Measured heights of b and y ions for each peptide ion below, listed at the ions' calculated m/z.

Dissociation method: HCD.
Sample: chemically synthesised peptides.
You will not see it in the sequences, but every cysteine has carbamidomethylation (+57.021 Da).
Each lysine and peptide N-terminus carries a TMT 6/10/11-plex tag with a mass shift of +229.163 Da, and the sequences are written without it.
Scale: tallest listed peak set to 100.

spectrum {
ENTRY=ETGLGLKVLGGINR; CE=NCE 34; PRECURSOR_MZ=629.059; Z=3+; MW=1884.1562
(175.119 59.0) "y1"
(359.213 40.0) "b1"
(459.267 8.0) "y4"
(460.260 13.0) "b2"
(516.289 36.0) "y5"
(517.282 16.0) "b3"
(543.353 23.0) "y8^2+"
(579.368 100.0) "b7^2+"
(599.895 13.0) "y9^2+"
(628.406 72.0) "y10^2+"
(630.366 25.0) "b4"
(684.948 11.0) "y11^2+"
(685.445 64.0) "b9^2+"
(687.387 26.0) "b5"
(713.459 34.0) "y12^2+"
(713.955 42.0) "b10^2+"
(728.441 19.0) "y7"
(742.466 65.0) "b11^2+"
(763.983 66.0) "y13^2+"
(799.008 27.0) "b12^2+"
(800.472 11.0) "b6"
(856.030 65.0) "b13^2+"
}

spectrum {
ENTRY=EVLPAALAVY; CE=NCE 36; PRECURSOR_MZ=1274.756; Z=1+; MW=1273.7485
(359.213 65.0) "b1"
(458.281 100.0) "b2"
(571.365 91.0) "b3"
(668.418 11.0) "b4"
(739.455 30.0) "b5"
(810.492 30.0) "b6"
(923.576 15.0) "b7"
(994.613 8.0) "b8"
}

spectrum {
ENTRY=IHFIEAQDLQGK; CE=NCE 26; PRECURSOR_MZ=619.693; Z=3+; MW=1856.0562
(281.182 5.0) "y3^2+"
(314.194 8.0) "b3^2+"
(337.724 3.0) "y4^2+"
(343.254 1.0) "b1"
(370.736 6.0) "b4^2+"
(376.276 6.0) "y1"
(433.297 62.0) "y2"
(435.258 24.0) "b5^2+"
(459.266 2.0) "y6^2+"
(470.776 21.0) "b6^2+"
(480.313 7.0) "b2"
(494.785 1.0) "y7^2+"
(534.806 18.0) "b7^2+"
(561.356 51.0) "y3"
(592.319 100.0) "b8^2+"
(627.382 8.0) "b3"
(648.861 15.0) "b9^2+"
(674.440 14.0) "y4"
(712.890 10.0) "b10^2+"
(740.466 9.0) "b4"
(789.467 15.0) "y5"
(869.508 8.0) "b5"
(917.525 3.0) "y6"
(940.545 7.0) "b6"
(988.562 2.0) "y7"
(1068.604 2.0) "b7"
(1117.605 2.0) "y8"
(1183.631 4.0) "b8"
(1296.715 2.0) "b9"
}

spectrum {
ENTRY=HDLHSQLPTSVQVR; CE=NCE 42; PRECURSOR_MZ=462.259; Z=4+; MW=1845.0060
(175.119 82.0) "y1"
(184.118 5.0) "b1^2+"
(241.632 12.0) "b2^2+"
(274.187 18.0) "y2"
(316.501 3.0) "b6^3+"
(345.201 26.0) "y6^2+"
(366.703 43.0) "b4^2+"
(402.246 45.0) "y3"
(410.219 36.0) "b5^2+"
(450.269 5.0) "y8^2+"
(474.248 43.0) "b6^2+"
(482.256 100.0) "b2"
(501.314 29.0) "y4"
(530.790 10.0) "b7^2+"
(588.346 31.0) "y5"
(595.340 47.0) "b3"
(689.394 11.0) "y6"
(732.399 9.0) "b4"
(786.447 5.0) "y7"
}

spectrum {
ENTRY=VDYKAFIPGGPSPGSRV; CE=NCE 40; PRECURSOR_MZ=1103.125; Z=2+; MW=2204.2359
(274.187 5.0) "y2"
(329.239 32.0) "b1"
(361.219 4.0) "y3"
(418.241 2.0) "y4"
(444.266 100.0) "b2"
(515.294 28.0) "y5"
(602.326 3.0) "y6"
(607.329 20.0) "b3"
(699.378 12.0) "y7"
(725.429 4.0) "b9^2+"
(753.940 9.0) "b10^2+"
(756.400 10.0) "y8"
(799.964 4.0) "y14^2+"
(813.421 7.0) "y9"
(845.982 2.0) "b12^2+"
(881.496 23.0) "y15^2+"
(910.474 89.0) "y10"
(939.010 2.0) "y16^2+"
(964.587 39.0) "b4"
(1023.558 15.0) "y11"
(1035.624 36.0) "b5"
(1170.627 15.0) "y12"
(1182.692 41.0) "b6"
(1241.664 19.0) "y13"
(1295.776 18.0) "b7"
(1449.851 2.0) "b9"
(1506.872 3.0) "b10"
(1598.922 4.0) "y14"
(1761.985 8.0) "y15"
(1877.012 2.0) "y16"
}

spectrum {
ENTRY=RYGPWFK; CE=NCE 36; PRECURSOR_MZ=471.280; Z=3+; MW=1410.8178
(193.639 11.0) "b1^2+"
(262.176 4.0) "y2^2+"
(275.171 2.0) "b2^2+"
(303.682 9.0) "b3^2+"
(352.208 9.0) "b4^2+"
(376.276 78.0) "y1"
(403.742 3.0) "y4^2+"
(432.252 2.0) "y5^2+"
(445.248 11.0) "b5^2+"
(518.782 7.0) "b6^2+"
(523.344 100.0) "y2"
(549.335 3.0) "b2"
(606.356 5.0) "b3"
(703.409 3.0) "b4"
(709.423 29.0) "y3"
(806.476 7.0) "y4"
(863.498 7.0) "y5"
(889.488 7.0) "b5"
(1026.561 5.0) "y6"
(1036.557 4.0) "b6"
}

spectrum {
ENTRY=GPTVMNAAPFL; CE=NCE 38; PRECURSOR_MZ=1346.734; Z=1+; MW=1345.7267
(279.170 5.0) "y2"
(287.192 27.0) "b1"
(376.223 6.0) "y3"
(384.244 5.0) "b2"
(485.292 56.0) "b3"
(584.361 67.0) "b4"
(715.401 42.0) "b5"
(829.444 100.0) "b6"
(900.481 50.0) "b7"
(971.518 13.0) "b8"
}

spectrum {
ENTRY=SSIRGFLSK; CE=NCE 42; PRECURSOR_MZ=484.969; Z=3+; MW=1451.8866
(317.202 14.0) "b1"
(337.213 16.0) "b4^2+"
(365.724 5.0) "b5^2+"
(376.276 32.0) "y1"
(404.234 50.0) "b2"
(439.258 5.0) "b6^2+"
(463.308 100.0) "y2"
(468.795 2.0) "y6^2+"
(495.800 4.0) "b7^2+"
(517.318 26.0) "b3"
(525.337 6.0) "y7^2+"
(539.316 6.0) "b8^2+"
(568.853 5.0) "y8^2+"
(576.392 36.0) "y3"
(673.419 1.0) "b4"
(723.460 7.0) "y4"
(780.482 22.0) "y5"
(877.509 2.0) "b6"
}

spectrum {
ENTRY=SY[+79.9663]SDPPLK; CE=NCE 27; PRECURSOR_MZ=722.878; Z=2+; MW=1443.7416
(317.202 1.0) "b1"
(376.276 6.0) "y1"
(560.232 1.0) "b2"
(586.413 2.0) "y3"
(647.264 1.0) "b3"
(683.465 96.0) "y4"
(762.291 100.0) "b4"
(1069.480 2.0) "b7"
}

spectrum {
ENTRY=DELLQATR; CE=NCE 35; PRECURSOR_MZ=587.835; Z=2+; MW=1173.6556
(175.119 9.0) "y1"
(276.167 1.0) "y2"
(345.197 5.0) "b1"
(347.204 1.0) "y3"
(474.240 4.0) "b2"
(475.262 1.0) "y4"
(587.324 15.0) "b3"
(588.346 100.0) "y5"
(700.408 6.0) "b4"
(701.430 4.0) "y6"
(828.466 4.0) "b5"
(830.473 4.0) "y7"
(899.504 2.0) "b6"
(1000.551 1.0) "b7"
}

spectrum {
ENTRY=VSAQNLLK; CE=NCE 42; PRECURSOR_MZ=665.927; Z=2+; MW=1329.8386
(329.239 66.0) "b1"
(376.276 100.0) "y1"
(416.271 49.0) "b2"
(487.308 39.0) "b3"
(489.360 48.0) "y2"
(602.444 20.0) "y3"
(615.366 44.0) "b4"
(716.487 23.0) "y4"
(729.409 70.0) "b5"
(842.493 34.0) "b6"
(844.545 8.0) "y5"
(915.582 7.0) "y6"
(955.577 13.0) "b7"
(1002.615 21.0) "y7"
}

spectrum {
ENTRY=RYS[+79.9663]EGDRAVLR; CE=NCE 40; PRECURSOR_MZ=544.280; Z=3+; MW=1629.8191
(175.119 100.0) "y1"
(193.639 10.0) "b1^2+"
(288.203 10.0) "y2"
(307.708 60.0) "y5^2+"
(386.271 12.0) "b1"
(387.271 14.0) "y3"
(393.733 60.0) "y7^2+"
(458.254 9.0) "y8^2+"
(458.309 35.0) "y4"
(549.335 5.0) "b2"
(614.410 5.0) "y5"
}

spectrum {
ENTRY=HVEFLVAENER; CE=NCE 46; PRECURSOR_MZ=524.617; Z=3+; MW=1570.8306
(175.119 37.0) "y1"
(184.118 7.0) "b1^2+"
(233.652 5.0) "b2^2+"
(298.174 21.0) "b3^2+"
(304.162 4.0) "y2"
(367.229 100.0) "b1"
(371.708 5.0) "b4^2+"
(418.204 15.0) "y3"
(466.298 39.0) "b2"
(547.247 10.0) "y4"
(595.340 73.0) "b3"
(618.284 35.0) "y5"
(717.353 21.0) "y6"
(742.409 17.0) "b4"
(830.437 4.0) "y7"
(855.493 1.0) "b5"
(977.505 1.0) "y8"
}